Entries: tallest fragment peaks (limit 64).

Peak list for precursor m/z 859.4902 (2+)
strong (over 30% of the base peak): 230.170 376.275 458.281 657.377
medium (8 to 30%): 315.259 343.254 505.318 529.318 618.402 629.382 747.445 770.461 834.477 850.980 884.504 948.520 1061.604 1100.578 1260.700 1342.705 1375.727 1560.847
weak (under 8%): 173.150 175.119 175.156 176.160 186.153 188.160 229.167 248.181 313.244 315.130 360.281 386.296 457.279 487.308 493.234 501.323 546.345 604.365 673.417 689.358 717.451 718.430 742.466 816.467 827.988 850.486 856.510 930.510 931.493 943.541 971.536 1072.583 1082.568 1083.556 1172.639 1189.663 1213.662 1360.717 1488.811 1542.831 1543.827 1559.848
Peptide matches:
1) (tmt)-IDAQINSELEK(tmt) (prob. 99%)
Precursor error: -0.3 ppm
Share of listed intensity explained: 86%
Bonds covered: 10 of 10
Protein: Protein MEMO1 (dMEMO, Q9VG04)
Position in protein: 101-111
Order not fixed by the main ion series: none
Annotated peaks:
cleaved tag 230.170
internal DAQ 315.130
a1 315.259
b1 343.254
y1 376.275
b2 458.281
y2-H2O 487.308
a3 501.323
y2 505.318
b3 529.318
y3 618.402
a4 629.382
b4 657.377
a5 742.466
y4 747.445
b5 770.461
y5-H2O 816.467
y5 834.477
precursor-H2O^2+ 850.486
precursor-NH3^2+ 850.980
a6 856.510
b6 884.504
y6-H2O 930.510
y6-NH3 931.493
a7 943.541
y6 948.520
b7 971.536
y7 1061.604
a8 1072.583
b8-H2O 1082.568
b8-NH3 1083.556
b8 1100.578
y8-NH3 1172.639
y8 1189.663
b9 1213.662
y9 1260.700
b10 1342.705
y10 1375.727

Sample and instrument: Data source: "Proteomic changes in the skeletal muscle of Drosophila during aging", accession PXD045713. Source species: Drosophila melanogaster. Sample conditions: run type: fraction series; strain: w1118; material: thorax (skeletal muscle), male; mixed conditions: age 1 week and 8 weeks; fraction: 11. Digest: trypsin. Spectra from Orbitrap Fusion, fragmentation method HCD.